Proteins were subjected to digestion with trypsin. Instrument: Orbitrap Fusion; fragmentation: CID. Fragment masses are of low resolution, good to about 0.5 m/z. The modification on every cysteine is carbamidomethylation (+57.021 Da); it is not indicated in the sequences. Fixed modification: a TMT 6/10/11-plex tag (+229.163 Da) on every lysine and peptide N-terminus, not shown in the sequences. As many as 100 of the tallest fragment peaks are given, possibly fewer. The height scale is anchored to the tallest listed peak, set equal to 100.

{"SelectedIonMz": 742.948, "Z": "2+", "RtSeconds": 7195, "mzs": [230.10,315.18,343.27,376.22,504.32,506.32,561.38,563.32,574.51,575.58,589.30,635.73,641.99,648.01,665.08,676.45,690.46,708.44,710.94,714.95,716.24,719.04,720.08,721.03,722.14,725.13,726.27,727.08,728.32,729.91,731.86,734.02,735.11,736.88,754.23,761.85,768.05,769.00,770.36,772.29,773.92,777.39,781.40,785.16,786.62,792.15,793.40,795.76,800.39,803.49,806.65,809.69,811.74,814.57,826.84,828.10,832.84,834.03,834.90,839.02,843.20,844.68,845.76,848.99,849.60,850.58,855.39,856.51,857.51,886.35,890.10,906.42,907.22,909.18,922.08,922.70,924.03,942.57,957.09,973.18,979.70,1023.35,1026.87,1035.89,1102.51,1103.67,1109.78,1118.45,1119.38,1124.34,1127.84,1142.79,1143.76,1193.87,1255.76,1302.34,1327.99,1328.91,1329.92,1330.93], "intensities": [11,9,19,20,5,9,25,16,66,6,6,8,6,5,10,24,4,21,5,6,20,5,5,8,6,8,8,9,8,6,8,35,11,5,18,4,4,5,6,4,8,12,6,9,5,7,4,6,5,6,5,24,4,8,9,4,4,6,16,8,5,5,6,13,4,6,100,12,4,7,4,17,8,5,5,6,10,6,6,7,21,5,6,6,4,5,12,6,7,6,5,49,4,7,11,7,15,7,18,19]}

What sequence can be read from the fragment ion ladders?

The precursor at m/z 742.948, charge 2+, has a neutral mass of 1483.881 Da.

The y ions, taken from the C-terminus, build up from water plus a proton (19.018):
y1 376.22: +357.20 = K(+229.16)
y2 504.32: +128.10 = Q
y3 561.38: +57.06 = G
y4 708.44: +147.06 = F
y5 809.69: +101.25 = T
y6 922.70: +113.01 = L/I
y7 979.70: +57.00 = G
y8 1142.79: +163.09 = Y
The last y ion falls 342.10 short of MH+, which corresponds to L/I with the terminal +229.16

b ions: N-terminus first, starting mass one proton (1.007):
b1 343.27: +342.26 = L/I with the terminal +229.16
b2 506.32: +163.05 = Y
b3 563.32: +57.00 = G
b4 676.45: +113.13 = L/I
b5 777.39: +100.94 = T
b ion 1109.78: +332.39 = a gap that this step does not resolve
From the final b ion to the full peptide (MH+, water subtracted): 357.10 = K(+229.16)

The spectrum is assigned to IYGLTFGQK, calculated mass 1483.880 Da. Note that the steps do not separate L from I.

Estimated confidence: 0.99
Interpreted peaks:
1142.79 → y8
734.02 → precursor-H2O 2+
561.38 → y3
676.45 → b4
809.69 → y5
708.44 → y4
979.70 → y7
376.22 → y1
343.27 → b1
906.42 → b6-H2O
563.32 → b3
777.39 → b5
1109.78 → b8
315.18 → a1
506.32 → b2
907.22 → b6-H2O isotope
922.70 → y6
504.32 → y2
1143.76 → y8 isotope